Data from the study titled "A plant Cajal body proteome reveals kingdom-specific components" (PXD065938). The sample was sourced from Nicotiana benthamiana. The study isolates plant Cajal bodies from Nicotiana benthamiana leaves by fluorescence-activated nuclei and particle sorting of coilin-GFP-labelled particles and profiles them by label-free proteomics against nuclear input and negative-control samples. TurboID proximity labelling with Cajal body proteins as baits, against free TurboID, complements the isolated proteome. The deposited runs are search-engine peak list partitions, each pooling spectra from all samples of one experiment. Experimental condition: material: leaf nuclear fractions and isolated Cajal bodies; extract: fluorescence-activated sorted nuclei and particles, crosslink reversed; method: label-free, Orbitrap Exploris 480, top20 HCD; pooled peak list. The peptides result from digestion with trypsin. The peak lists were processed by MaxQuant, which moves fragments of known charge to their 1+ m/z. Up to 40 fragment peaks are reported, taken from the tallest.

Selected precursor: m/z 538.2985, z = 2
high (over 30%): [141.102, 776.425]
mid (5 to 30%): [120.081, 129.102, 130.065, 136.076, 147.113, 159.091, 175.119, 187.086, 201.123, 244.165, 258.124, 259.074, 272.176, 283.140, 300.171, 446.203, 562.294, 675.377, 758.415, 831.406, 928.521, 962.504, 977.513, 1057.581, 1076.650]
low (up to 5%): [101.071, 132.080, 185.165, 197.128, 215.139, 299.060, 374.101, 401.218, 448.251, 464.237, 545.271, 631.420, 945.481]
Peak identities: y1 at 175.12, y4 at 448.25, y5 at 562.29, y6 at 675.38, y7 at 776.43, y8 at 962.50, b2 at 300.17, b3 at 401.22, y5-NH3 at 545.27, y7-H2O at 758.42, y8-NH3 at 945.48, a2 at 272.18, internal-TL-H2O at 197.13, internal-TL at 215.14, imm W at 159.09
Proposed sequence: IWTLNTATR, high
Molecular formula: C48H78N14O14; Monoisotopic mass: 1074.5822 Da; Intensity explained: 56%; Bond coverage: 6 of 8; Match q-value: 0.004